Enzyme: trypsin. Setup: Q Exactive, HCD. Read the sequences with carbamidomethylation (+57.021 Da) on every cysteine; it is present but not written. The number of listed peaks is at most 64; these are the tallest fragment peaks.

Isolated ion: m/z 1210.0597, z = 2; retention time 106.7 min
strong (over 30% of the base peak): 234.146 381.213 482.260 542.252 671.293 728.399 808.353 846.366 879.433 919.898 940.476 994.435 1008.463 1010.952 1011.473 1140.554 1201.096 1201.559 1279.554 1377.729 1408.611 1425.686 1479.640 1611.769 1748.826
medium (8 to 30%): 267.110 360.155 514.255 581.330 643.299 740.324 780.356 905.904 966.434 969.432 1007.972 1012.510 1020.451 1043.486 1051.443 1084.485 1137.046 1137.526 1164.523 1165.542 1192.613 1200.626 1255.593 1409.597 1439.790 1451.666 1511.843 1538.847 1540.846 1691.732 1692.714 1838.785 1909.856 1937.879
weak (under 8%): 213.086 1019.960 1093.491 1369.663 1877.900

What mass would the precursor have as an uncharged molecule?
Taking the proton mass 1.00728 off the m/z and then multiplying by 2 gives 2418.105 Da.

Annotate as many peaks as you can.
  482.260 y4
  940.476 y8
  1479.640 b12
  671.293 b5
  1425.686 y13
  808.353 b6
  1201.559 prec-NH3++
  1010.952 b17-H2O++
  994.435 b7
  381.213 y3
  1611.769 y14
  1748.826 y15
  1279.554 b10
  728.399 y6
  1140.554 y10
  1408.611 b11
  234.146 y2
  542.252 b4
  919.898 b15++
  846.366 b14++
  581.330 y5
  1043.486 y18++
  1691.732 b14
  1255.593 y11
  969.432 b16++
  1164.523 b9
  1051.443 b8
  1937.879 b16
  966.434 a7
  1007.972 y17++
  1084.485 b18-H2O++
  780.356 a6
  514.255 a4
  740.324 b12++
  360.155 int(PDF)
  643.299 a5
  1838.785 b15
  1909.856 a16
  267.110 int(HE)
  213.086 int(PD)
  1093.491 b18++
  1019.960 b17++

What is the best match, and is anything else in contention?
FWAHEHWGLDEAPDFVTFSK, probability 99%

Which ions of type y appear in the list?
y2, y3, y4, y5, y6, y8, y10, y11, y13, y14, y15, y17 and y18.

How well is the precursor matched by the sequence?
The error is -0.9 ppm, given a calculated m/z of 1210.0607.